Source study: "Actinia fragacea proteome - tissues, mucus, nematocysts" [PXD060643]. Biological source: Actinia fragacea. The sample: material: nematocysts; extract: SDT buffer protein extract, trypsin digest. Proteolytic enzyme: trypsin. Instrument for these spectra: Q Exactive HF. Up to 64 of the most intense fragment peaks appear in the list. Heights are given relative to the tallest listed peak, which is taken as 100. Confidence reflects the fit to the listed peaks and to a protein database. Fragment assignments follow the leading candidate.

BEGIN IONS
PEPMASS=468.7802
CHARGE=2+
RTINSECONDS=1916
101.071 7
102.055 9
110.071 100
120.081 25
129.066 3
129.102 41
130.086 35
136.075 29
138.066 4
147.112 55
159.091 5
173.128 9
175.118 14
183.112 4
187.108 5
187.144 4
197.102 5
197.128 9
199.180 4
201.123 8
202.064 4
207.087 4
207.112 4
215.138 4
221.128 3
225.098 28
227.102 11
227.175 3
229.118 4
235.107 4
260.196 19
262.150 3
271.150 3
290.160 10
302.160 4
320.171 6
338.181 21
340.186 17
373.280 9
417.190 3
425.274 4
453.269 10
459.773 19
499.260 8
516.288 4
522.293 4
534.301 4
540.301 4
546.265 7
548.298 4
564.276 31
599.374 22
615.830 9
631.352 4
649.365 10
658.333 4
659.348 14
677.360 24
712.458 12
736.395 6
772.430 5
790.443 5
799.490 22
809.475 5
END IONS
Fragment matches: 147.112 -> y1 +K, 260.196 -> y2 +L, 373.280 -> y3 +L, 799.490 -> y7, 564.276 -> b5, 677.360 -> b6 +L, 790.443 -> b7 +L, 129.102 -> y1-H2O, 130.086 -> y1-NH3, 546.265 -> b5-H2O, 659.348 -> b6-H2O, 772.430 -> b7-H2O, 649.365 -> a6, 459.773 -> precursor-H2O++, 199.180 -> int. LL-CO, 201.123 -> int. LD-CO, 227.175 -> int. LL, 229.118 -> int. LD, 110.071 -> imm. H
Proposed peptide: HTPLDLLK (strong, 95%)
Calculated monoisotopic mass: 935.5440 Da
Error: +2.0 ppm
Share of listed intensity explained: 53%
Backbone bonds with an ion: 4 of 7
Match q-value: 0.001
Measured neutral mass: 935.546 Da
Residues whose order the peaks leave open: T2-D5